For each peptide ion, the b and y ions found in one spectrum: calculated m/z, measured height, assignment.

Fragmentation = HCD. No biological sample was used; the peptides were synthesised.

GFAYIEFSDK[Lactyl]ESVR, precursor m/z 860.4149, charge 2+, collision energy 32
175.119, 89% y1
205.097, 51% b2
274.187, 8% y2
276.134, 71% b3
361.219, 18% y3
439.198, 18% b4
490.262, 12% y4
520.256, 6% y8^2+
552.282, 6% b5
681.324, 2% b6
690.378, 33% y5
758.370, 19% y12^2+
805.405, 21% y6
892.437, 38% y7
1030.452, 2% b9
1039.505, 67% y8
1168.548, 100% y9
1281.632, 33% y10
1359.610, 1% b11
1444.695, 13% y11
1515.733, 4% y12

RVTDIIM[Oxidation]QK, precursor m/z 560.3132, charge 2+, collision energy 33
147.113, 32% y1
256.177, 3% b2
275.171, 18% y2
349.713, 8% b6^2+
357.224, 5% b3
422.207, 25% y3
423.231, 6% b7^2+
472.251, 75% b4
535.291, 6% y4
585.336, 85% b5
648.375, 8% y5
698.420, 100% b6
763.402, 2% y6
845.455, 37% b7
973.514, 14% b8

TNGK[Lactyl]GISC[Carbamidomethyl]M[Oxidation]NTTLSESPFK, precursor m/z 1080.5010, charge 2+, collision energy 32
147.113, 38% y1
216.098, 37% b2
273.119, 62% b3
294.181, 13% y2
391.234, 100% y3
473.235, 30% b4
478.266, 64% y4
530.257, 23% b5
607.309, 21% y5
643.341, 44% b6
694.341, 95% y6
730.373, 2% b7
807.425, 49% y7
844.387, 17% y15^2+
890.404, 13% b8
908.472, 23% y8
972.956, 19% y17^2+
1009.520, 19% y9
1123.563, 22% y10
1270.598, 15% y11
1553.693, 6% b14
1630.745, 2% y14
1687.767, 24% y15
1944.904, 8% y17

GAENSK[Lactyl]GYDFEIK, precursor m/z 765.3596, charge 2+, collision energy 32
129.066, 33% b2
147.113, 72% y1
258.108, 27% b3
260.197, 100% y2
372.151, 28% b4
459.183, 30% b5
536.308, 13% y4
571.243, 1% b10^2+
636.809, 7% y10^2+
651.335, 23% y5
659.299, 4% b6
701.330, 2% y11^2+
736.849, 1% y12^2+
814.398, 23% y6
871.420, 67% y7
994.411, 1% b9
1158.568, 15% y9
1272.611, 13% y10

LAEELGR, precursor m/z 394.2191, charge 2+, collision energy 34
175.119, 100% y1
185.128, 14% b2
232.140, 15% y2
345.224, 24% y3
474.267, 22% y4
603.310, 51% y5
674.347, 43% y6

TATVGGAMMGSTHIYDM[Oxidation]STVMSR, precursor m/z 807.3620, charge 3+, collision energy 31
173.092, 100% b2
175.119, 50% y1
274.140, 69% b3
297.157, 15% y5^2+
373.208, 14% b4
492.260, 14% y4
558.288, 10% b7
593.308, 18% y5
728.832, 5% y12^2+
772.348, 5% y13^2+
800.858, 5% y14^2+
820.369, 4% b9
827.375, 29% y7
866.379, 5% y15^2+
931.899, 15% y16^2+
942.402, 15% y8
964.423, 26% b11
964.913, 16% b19^2+
967.417, 23% y17^2+
995.928, 22% y18^2+
1024.439, 60% y19^2+
1073.973, 38% y20^2+
1105.465, 36% y9
1124.497, 4% y21^2+
1218.549, 7% y10
1355.608, 3% y11
1456.656, 8% y12
1600.709, 10% y14

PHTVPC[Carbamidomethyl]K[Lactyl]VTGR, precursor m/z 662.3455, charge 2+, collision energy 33
175.119, 4% y1
232.140, 2% y2
235.119, 100% b2
333.188, 2% y3
336.167, 12% b3
346.663, 10% b6^2+
432.257, 5% y4
435.235, 5% b4
613.819, 1% y10^2+
632.373, 2% y5

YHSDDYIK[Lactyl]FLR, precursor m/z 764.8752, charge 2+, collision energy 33
175.119, 11% y1
288.203, 2% y2
301.130, 67% b2
388.162, 5% b3
435.271, 5% y3
503.188, 1% b4
571.298, 1% y8^2+
618.215, 2% b5
635.388, 8% y4
683.344, 26% y10^2+
748.472, 5% y5
781.279, 1% b6
894.363, 1% b7
911.535, 18% y6
1026.562, 15% y7
1094.479, 1% b8
1141.589, 23% y8
1228.621, 100% y9
1241.547, 1% b9
1365.680, 2% y10

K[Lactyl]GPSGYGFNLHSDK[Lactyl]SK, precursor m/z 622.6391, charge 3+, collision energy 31
147.113, 26% y1
234.145, 28% y2
250.129, 1% b5^2+
258.145, 97% b2
355.198, 22% b3
360.172, 6% b7^2+
387.193, 37% y6^2+
434.261, 41% y3
442.230, 4% b4
443.735, 3% y7^2+
490.727, 1% b9^2+
499.251, 12% b5
500.757, 10% y8^2+
547.269, 2% b10^2+
549.288, 25% y4
574.291, 10% y9^2+
602.801, 28% y10^2+
615.799, 1% b11^2+
636.320, 79% y5
662.314, 2% b6
684.333, 25% y11^2+
712.844, 60% y12^2+
719.336, 2% b7
756.360, 79% y13^2+
773.379, 66% y6
804.886, 100% y14^2+
816.886, 4% b14^2+
833.397, 72% y15^2+
860.402, 1% b15^2+
866.404, 2% b8
886.463, 21% y7
980.447, 5% b9
1000.506, 26% y8
1093.531, 2% b10
1147.574, 9% y9
1204.596, 23% y10
1367.659, 5% y11
1424.680, 7% y12
1432.649, 2% b13
1511.713, 7% y13

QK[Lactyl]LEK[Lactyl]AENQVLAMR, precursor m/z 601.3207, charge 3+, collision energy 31
175.119, 42% y1
306.159, 28% y2
329.182, 16% b2
359.207, 1% y6^2+
377.197, 40% y3
386.216, 13% b5^2+
421.735, 4% b6^2+
442.266, 16% b3
486.256, 22% b7^2+
490.281, 100% y4
543.277, 2% b8^2+
589.349, 61% y5
607.307, 18% b9^2+
713.383, 6% b11^2+
717.408, 23% y6
737.390, 1% y12^2+
771.425, 17% b5
814.422, 6% b13^2+
831.451, 40% y7
842.462, 16% b6
960.493, 13% y8
1031.530, 1% y9
1085.547, 1% b8
1213.606, 1% b9

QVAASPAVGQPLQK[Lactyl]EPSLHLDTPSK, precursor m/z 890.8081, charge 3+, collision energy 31
147.113, 45% y1
228.134, 70% b2
234.145, 7% y2
299.171, 26% b3
331.198, 30% y3
370.208, 16% b4
399.211, 16% y7^2+
432.245, 34% y4
457.241, 100% b5
547.272, 5% y5
547.796, 13% y10^2+
554.293, 2% b6
612.317, 5% y11^2+
625.330, 9% b7
712.375, 15% y12^2+
724.399, 25% b8
776.404, 8% y13^2+
781.420, 5% b9
837.446, 1% b16^2+
881.473, 63% y15^2+
909.479, 7% b10
910.499, 2% y8
997.531, 1% y9
1006.034, 6% b19^2+
1006.532, 6% b11
1023.547, 21% y18^2+
1059.066, 5% y19^2+
1094.584, 66% y10
1107.592, 25% y20^2+
1119.616, 6% b12
1151.108, 15% y21^2+
1222.145, 7% y23^2+
1223.627, 19% y11
1247.674, 6% b13
1423.743, 20% y12
1551.801, 8% y13
1761.938, 18% y15